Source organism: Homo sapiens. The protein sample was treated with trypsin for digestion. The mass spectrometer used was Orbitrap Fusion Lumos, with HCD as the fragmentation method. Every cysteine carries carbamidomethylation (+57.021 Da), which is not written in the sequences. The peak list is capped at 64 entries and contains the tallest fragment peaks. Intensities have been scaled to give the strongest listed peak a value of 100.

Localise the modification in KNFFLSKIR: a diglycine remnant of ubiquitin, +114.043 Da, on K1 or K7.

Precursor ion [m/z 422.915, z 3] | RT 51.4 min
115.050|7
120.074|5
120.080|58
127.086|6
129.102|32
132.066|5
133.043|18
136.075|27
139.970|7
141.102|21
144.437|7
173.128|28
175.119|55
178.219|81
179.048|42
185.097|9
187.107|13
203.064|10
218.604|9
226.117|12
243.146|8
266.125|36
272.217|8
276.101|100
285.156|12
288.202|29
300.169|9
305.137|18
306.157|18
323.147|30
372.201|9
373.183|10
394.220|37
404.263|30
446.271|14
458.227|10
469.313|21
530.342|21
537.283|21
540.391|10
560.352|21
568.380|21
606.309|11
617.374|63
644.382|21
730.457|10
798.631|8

K7, not K1, is consistent with y3 at 530.342, b4 at 537.283 and y4 at 617.374. It is on K7, making the peptide KNFFLSK(gg)IR.

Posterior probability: 99%
Assignments:
  175.119 y1 +R
  288.202 y2 +I
  530.342 y3 +K(gg)
  617.374 y4 +S
  730.457 y5 +L
  243.146 b2 +KN
  537.283 b4 +FF
  226.117 b2-NH3
  372.201 b3-H2O
  120.080 immonium F